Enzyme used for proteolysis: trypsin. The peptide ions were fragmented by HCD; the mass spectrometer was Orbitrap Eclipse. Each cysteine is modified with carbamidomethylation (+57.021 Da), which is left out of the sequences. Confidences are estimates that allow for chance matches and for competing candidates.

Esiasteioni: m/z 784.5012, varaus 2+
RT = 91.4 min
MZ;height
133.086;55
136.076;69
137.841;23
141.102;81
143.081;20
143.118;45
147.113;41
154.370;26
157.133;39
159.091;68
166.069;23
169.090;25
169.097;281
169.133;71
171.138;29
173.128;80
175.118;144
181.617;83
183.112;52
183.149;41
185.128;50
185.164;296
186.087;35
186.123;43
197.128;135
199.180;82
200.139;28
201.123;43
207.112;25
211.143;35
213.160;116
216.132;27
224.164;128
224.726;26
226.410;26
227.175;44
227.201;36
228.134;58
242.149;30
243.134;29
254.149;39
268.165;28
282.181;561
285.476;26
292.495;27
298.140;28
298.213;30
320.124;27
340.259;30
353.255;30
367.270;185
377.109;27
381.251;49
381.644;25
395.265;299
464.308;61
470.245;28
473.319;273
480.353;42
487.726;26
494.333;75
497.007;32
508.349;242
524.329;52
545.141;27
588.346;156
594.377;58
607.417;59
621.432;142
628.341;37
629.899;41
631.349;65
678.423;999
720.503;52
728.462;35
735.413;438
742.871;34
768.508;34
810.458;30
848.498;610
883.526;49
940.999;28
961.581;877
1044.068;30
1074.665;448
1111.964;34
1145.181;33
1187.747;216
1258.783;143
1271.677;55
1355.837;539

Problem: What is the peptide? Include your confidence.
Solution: {"IVPALILLFDGLKR": "high, 99%"}

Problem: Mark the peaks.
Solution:
- 141.102: internal PA-28
- 157.133: internal AL-28
- 169.097: internal PA
- 169.133: internal VP-28
- 175.118: y1
- 185.128: internal AL
- 185.164: a2
- 197.128: internal VP
- 199.180: internal LI-28
- 213.160: b2
- 227.175: internal LI
- 268.165: internal VPA
- 282.181: internal PAL
- 298.213: internal ALI
- 320.124: internal FDG
- 340.259: internal LIL
- 353.255: a4
- 381.251: b4
- 395.265: internal PALI
- 473.319: y4
- 494.333: b5
- 508.349: internal PALIL
- 588.346: y5
- 594.377: y10^2+
- 607.417: b6
- 621.432: internal PALILL
- 629.899: y11^2+
- 678.423: y12^2+
- 720.503: b7
- 735.413: y6
- 848.498: y7
- 961.581: y8
- 1074.665: y9
- 1187.747: y10
- 1258.783: y11
- 1355.837: y12